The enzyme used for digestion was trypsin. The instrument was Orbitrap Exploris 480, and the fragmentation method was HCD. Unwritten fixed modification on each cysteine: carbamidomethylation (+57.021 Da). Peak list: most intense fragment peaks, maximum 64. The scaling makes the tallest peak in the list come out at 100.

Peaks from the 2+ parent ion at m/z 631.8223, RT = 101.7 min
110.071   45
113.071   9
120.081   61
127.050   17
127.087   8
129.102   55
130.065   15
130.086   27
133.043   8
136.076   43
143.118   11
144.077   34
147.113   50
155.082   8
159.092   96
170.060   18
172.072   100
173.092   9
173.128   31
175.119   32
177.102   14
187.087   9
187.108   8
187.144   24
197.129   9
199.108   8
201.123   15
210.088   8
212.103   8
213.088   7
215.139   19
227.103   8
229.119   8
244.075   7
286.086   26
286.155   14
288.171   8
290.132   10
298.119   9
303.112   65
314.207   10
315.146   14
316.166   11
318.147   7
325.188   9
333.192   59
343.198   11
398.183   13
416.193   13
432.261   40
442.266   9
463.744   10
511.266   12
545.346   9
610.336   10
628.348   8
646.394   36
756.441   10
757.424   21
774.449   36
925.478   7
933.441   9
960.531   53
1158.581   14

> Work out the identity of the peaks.
y1-H2O (129.102); y1-NH3 (130.086); a2 (144.077); y1 (147.113); imm(W) (159.092); b2 (172.072); int(TI-CO) (187.144); int(TI-H2O) (197.129); int(TI) (215.139); b3-NH3 (286.086); int(VW) (286.155); b3 (303.112); int(TIV) (314.207); int(WQ) (315.146); y2-NH3 (316.166); int(QTI-H2O) (325.188); y2 (333.192); int(QTI) (343.198); int(WQT-H2O) (398.183); int(WQT) (416.193); y3 (432.261); int(QTIV) (442.266); y4 (545.346); y5 (646.394); y6-H2O (756.441); y6-NH3 (757.424); y6 (774.449); y7 (960.531)

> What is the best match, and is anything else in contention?
1) NGMWQTIVWK (confidence 0.99)

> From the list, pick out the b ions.
b2 and b3.

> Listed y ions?
y1, y2, y3, y4, y5, y6 and y7.